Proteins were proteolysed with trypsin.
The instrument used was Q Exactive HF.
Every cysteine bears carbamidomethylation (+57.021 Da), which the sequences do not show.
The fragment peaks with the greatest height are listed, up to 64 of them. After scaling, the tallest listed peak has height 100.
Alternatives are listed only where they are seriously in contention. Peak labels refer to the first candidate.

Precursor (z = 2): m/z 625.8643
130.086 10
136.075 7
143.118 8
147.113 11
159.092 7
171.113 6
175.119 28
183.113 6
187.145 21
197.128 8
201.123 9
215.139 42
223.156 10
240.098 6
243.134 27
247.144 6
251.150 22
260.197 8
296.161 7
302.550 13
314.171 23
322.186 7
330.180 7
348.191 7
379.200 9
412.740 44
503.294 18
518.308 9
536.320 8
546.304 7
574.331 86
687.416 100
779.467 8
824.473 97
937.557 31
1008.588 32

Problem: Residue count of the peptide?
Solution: 12 residues long.

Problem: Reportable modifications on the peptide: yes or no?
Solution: No, none.

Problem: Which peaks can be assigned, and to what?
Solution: 175.119 y1+ | 503.294 y5+ | 574.331 y6+ | 687.416 y7+ | 824.473 y8+ | 412.740 y8++ | 937.557 y9+ | 1008.588 y10+ | 243.134 b2+ | 314.171 b3+ | 296.161 b3-H2O+ | 546.304 b5-H2O+ | 215.139 a2+ | 143.118 internal LG-CO | 171.113 internal LG | 183.113 internal SL-H2O | 201.123 internal SL | 223.156 internal LH-CO | 251.150 internal LH | 322.186 internal ALH

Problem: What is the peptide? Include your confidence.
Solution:
- EIALHLASLGAR - very high